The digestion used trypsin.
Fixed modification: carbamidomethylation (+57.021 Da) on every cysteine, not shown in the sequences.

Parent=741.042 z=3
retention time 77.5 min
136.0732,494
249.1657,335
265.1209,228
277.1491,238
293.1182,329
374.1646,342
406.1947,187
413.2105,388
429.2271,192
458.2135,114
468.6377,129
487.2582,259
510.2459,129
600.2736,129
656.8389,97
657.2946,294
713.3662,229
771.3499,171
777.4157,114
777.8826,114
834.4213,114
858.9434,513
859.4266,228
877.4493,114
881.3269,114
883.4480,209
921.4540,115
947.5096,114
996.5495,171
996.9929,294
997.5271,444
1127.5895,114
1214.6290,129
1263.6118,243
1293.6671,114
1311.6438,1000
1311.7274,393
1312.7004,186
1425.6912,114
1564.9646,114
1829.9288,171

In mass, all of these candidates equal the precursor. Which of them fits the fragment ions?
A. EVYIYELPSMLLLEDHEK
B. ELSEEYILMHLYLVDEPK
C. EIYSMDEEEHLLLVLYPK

A fits best. Matched b and y fragment ions: 10 for A, 0 for B and 1 for C.

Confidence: almost certain
Peak identities: y3+ = 413.2105; y5+ = 657.2946; y7+ = 883.4480; y8+ = 996.5495; y9+ = 1127.5895; y10+ = 1214.6290; y11+ = 1311.6438; y14++ = 858.9434; y15+ = 1829.9288; y16++ = 996.9929; y11-H2O+ = 1293.6671; b3-H2O+ = 374.1646; b4-H2O+ = 487.2582; imm(Y) = 136.0732